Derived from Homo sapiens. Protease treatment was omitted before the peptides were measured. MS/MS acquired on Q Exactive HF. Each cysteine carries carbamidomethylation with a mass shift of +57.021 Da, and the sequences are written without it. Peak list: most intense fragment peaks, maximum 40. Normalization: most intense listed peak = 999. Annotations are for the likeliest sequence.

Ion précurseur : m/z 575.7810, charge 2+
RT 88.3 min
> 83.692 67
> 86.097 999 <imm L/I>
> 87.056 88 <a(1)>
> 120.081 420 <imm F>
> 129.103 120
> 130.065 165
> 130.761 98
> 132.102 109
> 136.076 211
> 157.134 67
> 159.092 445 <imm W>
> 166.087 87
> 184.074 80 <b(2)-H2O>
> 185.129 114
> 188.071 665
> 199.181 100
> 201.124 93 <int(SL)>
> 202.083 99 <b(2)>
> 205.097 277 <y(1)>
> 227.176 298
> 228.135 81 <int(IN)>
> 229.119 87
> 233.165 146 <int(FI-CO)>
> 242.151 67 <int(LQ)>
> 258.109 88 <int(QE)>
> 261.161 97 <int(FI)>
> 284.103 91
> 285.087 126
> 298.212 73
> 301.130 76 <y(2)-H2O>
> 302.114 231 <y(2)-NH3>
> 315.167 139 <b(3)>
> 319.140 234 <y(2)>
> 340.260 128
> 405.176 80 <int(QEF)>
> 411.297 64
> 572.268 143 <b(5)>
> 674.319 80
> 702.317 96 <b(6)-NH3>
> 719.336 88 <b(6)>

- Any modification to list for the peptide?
  Negative.

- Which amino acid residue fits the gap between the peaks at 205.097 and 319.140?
  The step is 114.043; asparagine (N) has residue mass 114.043 and matches it.

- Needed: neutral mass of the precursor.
  A neutral mass of 1149.547 Da follows from (m/z − 1.00728) × 2.

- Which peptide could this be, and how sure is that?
  NSLQEFINW
Confidence: very high

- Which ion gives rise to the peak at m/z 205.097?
  That's y(1) at m/z 205.097, in other words the last residue (W), charge 1+.

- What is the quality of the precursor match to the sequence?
  The expected m/z is 575.7800, making the error +1.7 ppm.

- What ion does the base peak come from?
  m/z: 86.097 | Ion: imm L/I | Description: the immonium ion of leucine or isoleucine